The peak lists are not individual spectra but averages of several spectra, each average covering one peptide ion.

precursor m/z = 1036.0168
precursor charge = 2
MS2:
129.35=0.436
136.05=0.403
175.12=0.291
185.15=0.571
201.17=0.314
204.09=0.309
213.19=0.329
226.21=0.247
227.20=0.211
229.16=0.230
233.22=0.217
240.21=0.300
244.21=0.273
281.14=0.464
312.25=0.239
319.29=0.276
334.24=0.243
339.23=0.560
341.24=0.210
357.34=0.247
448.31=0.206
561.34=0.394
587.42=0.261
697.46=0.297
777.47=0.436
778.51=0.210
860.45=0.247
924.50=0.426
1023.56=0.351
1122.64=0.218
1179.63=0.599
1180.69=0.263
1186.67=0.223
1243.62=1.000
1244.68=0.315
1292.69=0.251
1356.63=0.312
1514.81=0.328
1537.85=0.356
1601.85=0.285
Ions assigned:
| m/z | ion |
|---|---|
| 204.09 | y(2) +GK |
| 319.29 | y(3) +D |
| 448.31 | y(4) +E |
| 561.34 | y(5) +L |
| 777.47 | y(7) +SE |
| 924.50 | y(8) +M(ox) |
| 1023.56 | y(9) +V |
| 1186.67 | y(10) +Y |
| 1243.62 | y(11) +G |
| 1356.63 | y(12) +L |
| 1514.81 | y(14) +GT |
| 1601.85 | y(15) +S |
| 213.19 | b(2) +IV |
| 357.34 | b(4) +GS |
| 339.23 | b(4)-H2O |
| 697.46 | b(8)-H2O |
| 185.15 | a(2) |
| 136.05 | immonium Y |
| 778.51 | y(7) iso1 |
| 1244.68 | y(11) iso1 |
ID: IVGSLSGTLGYVM(ox)SELEDGK, 0.99
Molecular formula: C89H147N21O33S; Calculated monoisotopic mass: 2070.0191 Da; Bond coverage: 14 of 19; Residues whose order the peaks leave open: I1-V2, G3-S4, G7-T8, S14-E15, G19-K20

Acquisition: The material is from Zea mays. Fragmentation used: HCD. Low-resolution MS/MS; allow 0.5 m/z on fragment masses.